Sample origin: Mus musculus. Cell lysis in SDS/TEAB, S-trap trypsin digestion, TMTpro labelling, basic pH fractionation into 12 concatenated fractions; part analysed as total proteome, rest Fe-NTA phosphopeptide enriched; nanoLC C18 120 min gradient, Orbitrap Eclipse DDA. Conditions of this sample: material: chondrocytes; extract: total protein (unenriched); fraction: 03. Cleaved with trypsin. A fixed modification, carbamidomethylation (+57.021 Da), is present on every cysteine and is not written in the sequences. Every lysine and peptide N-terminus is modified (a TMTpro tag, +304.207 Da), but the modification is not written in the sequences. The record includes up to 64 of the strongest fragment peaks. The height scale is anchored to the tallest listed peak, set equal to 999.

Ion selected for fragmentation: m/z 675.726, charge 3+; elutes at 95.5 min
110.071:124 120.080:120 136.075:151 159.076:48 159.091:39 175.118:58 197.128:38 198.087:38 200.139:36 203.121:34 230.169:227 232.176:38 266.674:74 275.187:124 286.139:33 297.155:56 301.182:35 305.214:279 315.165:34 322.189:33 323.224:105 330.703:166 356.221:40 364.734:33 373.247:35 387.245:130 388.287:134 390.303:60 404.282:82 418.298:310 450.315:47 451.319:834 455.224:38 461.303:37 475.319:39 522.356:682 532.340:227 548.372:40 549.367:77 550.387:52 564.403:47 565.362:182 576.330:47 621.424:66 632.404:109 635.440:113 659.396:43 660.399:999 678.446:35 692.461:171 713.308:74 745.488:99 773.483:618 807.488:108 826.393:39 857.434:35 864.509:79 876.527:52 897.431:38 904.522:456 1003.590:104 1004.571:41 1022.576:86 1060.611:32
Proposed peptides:
1. LNQIMVGTGN[+0.9840]GLAK: firm
Formula: C76[13C]14H155N19[15N]4O26S | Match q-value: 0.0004 | Protein: WD repeat-containing protein 70 (Wdr70, Q3TWF6) | Location: 486-499 | Protein's organism: Mus musculus
Marked peaks: b3 = 660.40; y1 = 451.32; y2 = 522.36; b4 = 773.48; b5 = 904.52; b1 = 418.30; intact tag = 305.21; b2 = 532.34; y4 = 692.46; y3 = 635.44; a3 = 632.40; y5 = 807.49; b6 = 1003.59; a4 = 745.49; y8 = 1022.58; y6 = 864.51; a1 = 390.30; a5 = 876.53; int(GT) = 159.08; y8-H2O = 1004.57; int(VGTG) = 315.17; int(N[+0.9840]GL) = 286.14; b7 = 1060.61